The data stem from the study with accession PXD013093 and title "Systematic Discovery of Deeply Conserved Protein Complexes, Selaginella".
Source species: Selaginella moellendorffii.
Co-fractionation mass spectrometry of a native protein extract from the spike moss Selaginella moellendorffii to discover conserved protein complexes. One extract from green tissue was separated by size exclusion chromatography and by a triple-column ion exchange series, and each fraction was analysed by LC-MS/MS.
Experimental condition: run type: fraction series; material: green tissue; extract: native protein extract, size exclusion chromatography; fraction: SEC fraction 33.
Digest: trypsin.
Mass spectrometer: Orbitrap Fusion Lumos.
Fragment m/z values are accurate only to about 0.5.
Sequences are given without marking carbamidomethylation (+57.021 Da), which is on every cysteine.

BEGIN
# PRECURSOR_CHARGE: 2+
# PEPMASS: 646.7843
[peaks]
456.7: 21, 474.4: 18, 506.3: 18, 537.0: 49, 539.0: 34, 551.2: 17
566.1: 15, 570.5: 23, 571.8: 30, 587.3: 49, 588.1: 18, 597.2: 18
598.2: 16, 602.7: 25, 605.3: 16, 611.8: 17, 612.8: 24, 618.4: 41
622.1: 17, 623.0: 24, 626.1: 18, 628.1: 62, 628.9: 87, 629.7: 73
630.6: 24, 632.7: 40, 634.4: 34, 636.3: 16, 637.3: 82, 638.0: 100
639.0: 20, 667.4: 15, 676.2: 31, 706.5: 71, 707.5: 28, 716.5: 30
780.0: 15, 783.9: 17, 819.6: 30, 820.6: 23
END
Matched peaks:
y4	506.3
y6 +EA	706.5
y7 +I	819.6
y9^2 +EQ	539.0
b4	474.4
b5 +I	587.3
b6 +E	716.5
p-H2O^2	638.0
y6 iso1	707.5
Likeliest peptide: SEEQIEADTDR [confident, 98%]
Calculated monoisotopic mass: 1291.5528 Da | Matched intensity: 29% | Backbone bonds with an ion: 5 of 10 | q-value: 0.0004 | Protein's organism: Selaginella moellendorffii | Neutral mass: 1291.554 Da